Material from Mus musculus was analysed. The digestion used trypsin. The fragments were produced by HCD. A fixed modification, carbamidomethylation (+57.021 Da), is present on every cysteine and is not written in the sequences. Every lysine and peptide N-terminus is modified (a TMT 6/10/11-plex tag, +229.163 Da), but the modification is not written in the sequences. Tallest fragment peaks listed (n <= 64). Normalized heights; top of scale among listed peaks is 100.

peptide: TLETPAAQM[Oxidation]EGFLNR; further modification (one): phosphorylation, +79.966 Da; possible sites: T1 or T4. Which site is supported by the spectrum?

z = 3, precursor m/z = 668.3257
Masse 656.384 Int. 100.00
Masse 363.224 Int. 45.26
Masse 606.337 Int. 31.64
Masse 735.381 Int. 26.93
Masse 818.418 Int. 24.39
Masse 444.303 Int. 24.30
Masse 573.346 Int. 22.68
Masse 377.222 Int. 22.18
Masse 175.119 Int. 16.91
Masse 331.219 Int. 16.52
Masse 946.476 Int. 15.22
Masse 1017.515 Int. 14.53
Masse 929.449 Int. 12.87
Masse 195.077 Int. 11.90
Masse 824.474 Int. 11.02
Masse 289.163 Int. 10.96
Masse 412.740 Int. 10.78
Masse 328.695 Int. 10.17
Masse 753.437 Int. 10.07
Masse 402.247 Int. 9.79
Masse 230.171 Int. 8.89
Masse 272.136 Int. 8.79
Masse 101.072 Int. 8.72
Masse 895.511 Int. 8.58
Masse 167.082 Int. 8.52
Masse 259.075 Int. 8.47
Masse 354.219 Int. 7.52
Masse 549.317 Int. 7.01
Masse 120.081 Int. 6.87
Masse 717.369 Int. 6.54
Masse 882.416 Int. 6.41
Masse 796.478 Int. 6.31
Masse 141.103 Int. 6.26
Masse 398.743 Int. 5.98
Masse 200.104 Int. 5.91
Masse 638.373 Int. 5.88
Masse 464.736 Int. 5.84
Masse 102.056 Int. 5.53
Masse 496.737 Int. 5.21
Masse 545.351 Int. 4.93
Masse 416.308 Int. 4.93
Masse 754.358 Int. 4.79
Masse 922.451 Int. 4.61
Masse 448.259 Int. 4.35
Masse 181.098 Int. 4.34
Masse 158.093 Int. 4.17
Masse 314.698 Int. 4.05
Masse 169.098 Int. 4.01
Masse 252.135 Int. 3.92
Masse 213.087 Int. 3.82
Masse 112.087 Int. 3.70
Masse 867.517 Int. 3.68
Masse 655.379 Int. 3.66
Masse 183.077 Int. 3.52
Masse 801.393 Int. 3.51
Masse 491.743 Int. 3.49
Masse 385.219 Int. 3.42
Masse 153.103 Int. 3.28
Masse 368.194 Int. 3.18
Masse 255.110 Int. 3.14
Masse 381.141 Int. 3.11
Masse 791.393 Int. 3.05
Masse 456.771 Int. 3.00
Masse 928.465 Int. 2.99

There is a fit between b1 at 331.219, b2 at 444.303 and b3 at 573.346 and T4, and none between b1 at 331.219, b2 at 444.303 and b3 at 573.346 and T1. The site of modification is T4; the peptide is TLET[Phospho]PAAQM[Oxidation]EGFLNR.

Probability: 99%
Peak labels: 175.119 [y1], 289.163 [y2], 402.247 [y3], 549.317 [y4], 606.337 [y5], 735.381 [y6], 368.194 [y6 2+], 882.416 [y7], 331.219 [b1], 444.303 [b2], 573.346 [b3], 754.358 [b4], 922.451 [b6], 158.093 [y1-NH3], 272.136 [y2-NH3], 385.219 [y3-NH3], 717.369 [y6-H2O], 818.418 [y7-CH4SO], 946.476 [y8-CH4SO], 496.737 [y8-H2O 2+], 1017.515 [y9-CH4SO], 656.384 [b4-H3PO4], 753.437 [b5-H3PO4], 824.474 [b6-H3PO4], 895.511 [b7-H3PO4], 416.308 [a2], 545.351 [a3], 141.103 [internal PA-CO], 169.098 [internal PA], 200.104 [internal AQ], 101.072 [immonium Q], 102.056 [immonium E], 112.087 [immonium R-NH3], 120.081 [immonium F], 230.171 [cleaved tag]